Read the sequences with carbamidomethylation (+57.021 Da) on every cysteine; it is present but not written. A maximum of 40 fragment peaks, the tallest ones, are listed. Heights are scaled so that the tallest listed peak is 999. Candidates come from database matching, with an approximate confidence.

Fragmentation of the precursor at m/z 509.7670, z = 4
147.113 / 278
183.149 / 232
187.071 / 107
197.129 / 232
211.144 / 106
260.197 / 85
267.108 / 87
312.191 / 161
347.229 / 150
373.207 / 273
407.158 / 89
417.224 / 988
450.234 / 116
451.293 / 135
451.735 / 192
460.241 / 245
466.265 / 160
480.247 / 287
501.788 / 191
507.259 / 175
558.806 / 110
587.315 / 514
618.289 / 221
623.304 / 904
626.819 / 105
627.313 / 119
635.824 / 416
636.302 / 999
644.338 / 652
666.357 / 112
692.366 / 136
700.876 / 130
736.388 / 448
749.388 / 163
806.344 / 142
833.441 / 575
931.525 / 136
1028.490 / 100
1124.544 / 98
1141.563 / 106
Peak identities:
mz,ion
147.113,y1+
260.197,y2+
347.229,y3+
931.525,y8+
466.265,y8++
501.788,y9++
558.806,y10++
587.315,y11++
644.338,y12++
700.876,y13++
450.234,b4+
507.259,b5+
636.302,b6+
749.388,b7+
635.824,y12-NH3++
692.366,y13-NH3++
618.289,b6-H2O+
187.071,internal GE
407.158,internal GYGE
Proposed peptide: KTGYGELNGNAGEREISLK, probability 99%
Mods: none | Calculated monoisotopic mass: 2035.0334 Da | Share of listed intensity explained: 46% | Backbone bonds with an ion: 11 of 18 | Protein: FMR1-interacting protein NUFIP2 (NUFIP2, Q7Z417) | Location: 91-109 | Protein's organism: Homo sapiens | Measured neutral mass: 2035.039 Da

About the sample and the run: The sample under study is from Homo sapiens. Sample details: strain: U2OS; treatment: hydroxyurea; time: 24 h; extract: His10-SUMO-2 conjugate purification (denaturing). For digestion, trypsin was used. Note that fragmentation was by HCD.